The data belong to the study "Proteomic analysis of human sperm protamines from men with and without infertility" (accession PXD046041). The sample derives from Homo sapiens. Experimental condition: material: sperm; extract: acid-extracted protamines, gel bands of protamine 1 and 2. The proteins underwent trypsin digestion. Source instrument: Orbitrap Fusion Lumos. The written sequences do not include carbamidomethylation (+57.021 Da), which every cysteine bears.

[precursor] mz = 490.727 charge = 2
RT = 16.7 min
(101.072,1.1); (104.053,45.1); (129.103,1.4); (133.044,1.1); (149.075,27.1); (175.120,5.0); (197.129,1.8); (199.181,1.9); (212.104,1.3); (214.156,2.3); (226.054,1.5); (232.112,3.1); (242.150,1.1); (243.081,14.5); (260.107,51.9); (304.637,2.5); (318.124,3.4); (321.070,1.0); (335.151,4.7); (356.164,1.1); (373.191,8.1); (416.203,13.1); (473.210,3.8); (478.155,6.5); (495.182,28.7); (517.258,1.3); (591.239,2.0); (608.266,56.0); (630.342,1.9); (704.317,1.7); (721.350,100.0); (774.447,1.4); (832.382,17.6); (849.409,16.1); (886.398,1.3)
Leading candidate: MQIICCR [secure]
Modified residues: only the fixed ones
Cleavages seen: 6 of 6
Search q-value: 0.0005
Protein: Acrosomal protein SP-10 (ACRV1, P26436)
Protein positions: 251-257
Observed mass: 979.439 Da
Stretches of unproven order: none
Peak identities: y1+ +R 175.120; y2+ +C 335.151; y3+ +C 495.182; y4+ +I 608.266; y4++ 304.637; y5+ +I 721.350; y6+ +Q 849.409; b2+ +MQ 260.107; b3+ +I 373.191; y2-NH3+ 318.124; y3-NH3+ 478.155; y4-NH3+ 591.239; y6-NH3+ 832.382; b2-NH3+ 243.081; b3-NH3+ 356.164; a2+ 232.112; int QI-CO 214.156; int QI 242.150; int CC 321.070; immonium Q 101.072; immonium M 104.053; immonium C(cam) 133.044